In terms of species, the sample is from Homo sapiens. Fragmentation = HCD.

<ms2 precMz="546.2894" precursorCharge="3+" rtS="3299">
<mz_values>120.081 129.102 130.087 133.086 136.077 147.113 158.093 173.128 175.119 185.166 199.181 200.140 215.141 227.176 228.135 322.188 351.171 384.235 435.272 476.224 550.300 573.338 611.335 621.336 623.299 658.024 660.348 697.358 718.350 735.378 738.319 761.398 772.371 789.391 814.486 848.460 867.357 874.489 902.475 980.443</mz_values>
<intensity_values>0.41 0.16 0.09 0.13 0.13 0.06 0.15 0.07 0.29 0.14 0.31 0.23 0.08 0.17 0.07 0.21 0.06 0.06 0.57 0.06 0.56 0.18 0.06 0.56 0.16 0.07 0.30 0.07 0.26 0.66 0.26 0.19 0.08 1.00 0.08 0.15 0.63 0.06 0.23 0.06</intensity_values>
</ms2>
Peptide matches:
#1 RARFEELNADLFR | confident, 99%
Mods: none
Elemental formula: C72H113N23O21
Precursor error: -1.1 ppm
Explained intensity: 64%
Backbone bonds with an ion: 8 of 12
Observed mass: 1635.846 Da
Residues whose order the peaks leave open: R1-E5
Labelled peaks:
175.119  y1
322.188  y2
435.272  y3
550.300  y4
621.336  y5
735.378  y6
848.460  y7
660.348  b5
789.391  b6
902.475  b7
158.093  y1-NH3
718.350  y6-NH3
772.371  b6-NH3
874.489  a7
200.140  int. LN-CO
228.135  int. LN
120.081  F immonium